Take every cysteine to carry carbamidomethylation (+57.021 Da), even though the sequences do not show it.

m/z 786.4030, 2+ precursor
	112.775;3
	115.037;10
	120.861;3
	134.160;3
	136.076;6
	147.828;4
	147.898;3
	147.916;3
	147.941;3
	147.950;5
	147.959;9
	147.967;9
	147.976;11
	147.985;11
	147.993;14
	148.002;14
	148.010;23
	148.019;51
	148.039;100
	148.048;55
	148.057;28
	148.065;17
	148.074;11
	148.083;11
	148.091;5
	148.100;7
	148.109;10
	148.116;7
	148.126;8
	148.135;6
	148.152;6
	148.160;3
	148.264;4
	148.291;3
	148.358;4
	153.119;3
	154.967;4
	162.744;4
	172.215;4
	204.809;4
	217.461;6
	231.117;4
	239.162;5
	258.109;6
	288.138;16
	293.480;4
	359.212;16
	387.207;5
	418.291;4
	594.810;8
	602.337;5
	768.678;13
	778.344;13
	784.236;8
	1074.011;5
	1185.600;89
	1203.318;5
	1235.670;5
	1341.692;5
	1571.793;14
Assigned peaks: none made
Top hit: none found

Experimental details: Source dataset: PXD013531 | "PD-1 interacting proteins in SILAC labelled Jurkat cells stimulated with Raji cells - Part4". The sample analysed here came from Homo sapiens. Conditions of this sample: strain: Jurkat T cells with heavy-labelled Raji B cells; material: PD-1-OST affinity-purified complexes from cell lysate; extract: Strep-Tactin affinity purification. The peptides come from proteins digested with trypsin. What were the spectra measured on? Orbitrap Fusion Lumos. Where isotope peaks gave a fragment's charge, it was converted to its singly charged m/z.